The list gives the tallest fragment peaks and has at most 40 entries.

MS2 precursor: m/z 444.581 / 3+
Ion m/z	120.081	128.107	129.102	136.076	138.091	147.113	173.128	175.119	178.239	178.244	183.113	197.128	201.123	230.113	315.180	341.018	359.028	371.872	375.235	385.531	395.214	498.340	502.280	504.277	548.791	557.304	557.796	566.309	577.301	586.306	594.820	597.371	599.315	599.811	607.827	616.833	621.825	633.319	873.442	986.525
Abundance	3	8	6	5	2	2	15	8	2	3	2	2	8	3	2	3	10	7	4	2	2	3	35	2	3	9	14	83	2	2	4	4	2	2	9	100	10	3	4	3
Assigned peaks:
m/z 616.83: y10++
m/z 566.31: y9++
m/z 502.28: y8++
m/z 173.13: a2+
m/z 557.80: y9-NH3++
m/z 557.30: y9-H2O++
m/z 607.83: y10-H2O++
m/z 201.12: b2+
m/z 175.12: y1+
m/z 375.24: y3+
m/z 873.44: y7-NH3+
m/z 230.11: internal TQ
m/z 633.32: y5+
m/z 986.53: y8-NH3+
m/z 183.11: b2-H2O+
m/z 504.28: y4+
m/z 395.21: y6++
Interpretation: VTQLTREELSR (confidence 0.99)
Chemical formula: C55H98N18O20; Calculated mass: 1330.7205 Da; Bonds covered: 8 of 10; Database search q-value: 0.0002; Organism: Homo sapiens; Observed mass: 1330.721 Da; Residues the ladder does not order: L4-T5, L9-S10

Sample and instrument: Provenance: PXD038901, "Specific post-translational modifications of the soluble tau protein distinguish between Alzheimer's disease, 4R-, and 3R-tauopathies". Organism: Homo sapiens. Sample conditions: material: post mortem brain cortex. Digestion: trypsin. Precursors were fragmented using HCD; instrument: Orbitrap Fusion Lumos.